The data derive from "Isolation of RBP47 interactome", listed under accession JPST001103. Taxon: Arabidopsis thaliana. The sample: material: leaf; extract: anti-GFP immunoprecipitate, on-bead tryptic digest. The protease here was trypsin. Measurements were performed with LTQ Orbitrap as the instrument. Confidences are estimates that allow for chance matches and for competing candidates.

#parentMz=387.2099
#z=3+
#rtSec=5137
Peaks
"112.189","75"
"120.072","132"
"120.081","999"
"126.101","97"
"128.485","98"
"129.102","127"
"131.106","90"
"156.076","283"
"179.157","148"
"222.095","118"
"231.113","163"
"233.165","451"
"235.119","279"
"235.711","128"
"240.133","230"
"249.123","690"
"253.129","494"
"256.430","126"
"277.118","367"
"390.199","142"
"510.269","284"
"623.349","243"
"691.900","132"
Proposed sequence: LFEFLEKPH (0.99)
PTMs: none
Chemical formula: C57H82N12O14
Calculated monoisotopic mass: 1158.6073 Da
Error: +0.5 ppm
Share of listed intensity explained: 72%
Bonds covered: 5 of 8
Neutral mass: 1158.608 Da
Termini: one end was not made by the enzyme
Order not shown by the fragments: L1-E3, E6-K7
What each peak is: 156.076 -> y1+ +H; 253.129 -> y2+ +P; 510.269 -> y4+ +EK; 623.349 -> y5+ +L; 390.199 -> b3+ +LFE; 235.119 -> y2-H2O+; 233.165 -> a2+; 249.123 -> int(FE-CO); 277.118 -> int(FE); 120.081 -> imm F